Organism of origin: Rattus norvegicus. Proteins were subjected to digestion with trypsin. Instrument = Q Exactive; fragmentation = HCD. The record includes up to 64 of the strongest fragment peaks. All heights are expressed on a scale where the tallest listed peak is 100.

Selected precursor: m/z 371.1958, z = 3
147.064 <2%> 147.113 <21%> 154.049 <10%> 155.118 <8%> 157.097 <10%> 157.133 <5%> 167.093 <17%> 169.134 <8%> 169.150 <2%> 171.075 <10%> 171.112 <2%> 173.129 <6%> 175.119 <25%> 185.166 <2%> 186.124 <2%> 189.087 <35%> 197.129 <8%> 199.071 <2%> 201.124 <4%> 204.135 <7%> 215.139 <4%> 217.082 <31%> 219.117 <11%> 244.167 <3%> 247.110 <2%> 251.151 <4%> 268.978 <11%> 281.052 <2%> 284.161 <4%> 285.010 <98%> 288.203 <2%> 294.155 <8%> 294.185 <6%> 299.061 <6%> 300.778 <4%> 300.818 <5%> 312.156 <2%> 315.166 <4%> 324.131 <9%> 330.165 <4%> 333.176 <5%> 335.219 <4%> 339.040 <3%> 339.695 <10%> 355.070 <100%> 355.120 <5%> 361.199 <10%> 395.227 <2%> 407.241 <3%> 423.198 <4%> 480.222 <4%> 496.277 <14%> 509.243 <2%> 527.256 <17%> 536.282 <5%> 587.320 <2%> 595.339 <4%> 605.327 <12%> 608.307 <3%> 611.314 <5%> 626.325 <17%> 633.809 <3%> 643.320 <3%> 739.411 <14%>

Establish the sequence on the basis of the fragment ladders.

Precursor m/z 371.1958, charge 3+, neutral mass 1110.566 Da.

y ladder (C-terminus first), start = water + proton (19.018):
y1 147.113: +128.095 = K
y2 204.135: +57.022 = G
y3 333.176: +129.041 = E
y4 527.256: +194.080 = H(+57.02)
y5 626.325: +99.069 = V
y6 739.411: +113.086 = L/I
What is left from the last y ion to MH+: 372.16 = possibly W + W

Putting the steps together: {372.16}LVH[Carbamidomethyl]EGK. This is not a full sequence. L is written for L/I.

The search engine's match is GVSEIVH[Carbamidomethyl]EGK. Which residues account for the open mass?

GVSE accounts for the 372.16 gap (calc. 372.164).
Peptide mass: 1110.567 Da (calculated).

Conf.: 0.90
Peak annotations: 147.113 = y1, 157.097 = b2, 167.093 = y3 2+, 186.124 = y2-H2O, 204.135 = y2, 315.166 = y3-H2O, 333.176 = y3, 361.199 = y6-H2O 2+, 509.243 = y4-H2O, 527.256 = y4, 608.307 = y5-H2O, 626.325 = y5, 739.411 = y6